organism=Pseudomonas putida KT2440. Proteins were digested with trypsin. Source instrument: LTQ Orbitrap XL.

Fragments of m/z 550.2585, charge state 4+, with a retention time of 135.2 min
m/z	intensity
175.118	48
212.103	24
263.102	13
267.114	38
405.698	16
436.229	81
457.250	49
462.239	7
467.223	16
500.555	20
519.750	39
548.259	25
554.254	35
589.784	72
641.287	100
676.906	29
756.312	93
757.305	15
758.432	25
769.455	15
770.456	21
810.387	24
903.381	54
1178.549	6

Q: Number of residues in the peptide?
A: Residues: 19.

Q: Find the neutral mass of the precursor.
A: 2197.005 Da, which is the difference m/z − 1.00728 multiplied by 4.

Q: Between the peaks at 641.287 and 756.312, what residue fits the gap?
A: The gap equals 115.025 and corresponds to aspartate (D), which has a residue mass of 115.027.

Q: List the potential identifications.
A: THYHGTLIDGTVFDSSYER [0.99]

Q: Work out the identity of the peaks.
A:
y1: 175.12
internal FD: 263.10
b7^2: 405.70
b8^2: 462.24
y3: 467.22
b9^2: 519.75
b10^2: 548.26
y4: 554.25
b11-H2O^2: 589.78
y5: 641.29
y6: 756.31
b7: 810.39
y7: 903.38
b11-H2O: 1178.55

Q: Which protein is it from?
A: Peptidyl-prolyl cis-trans isomerase (fklB-I, Q88Q14), residues 125 to 143.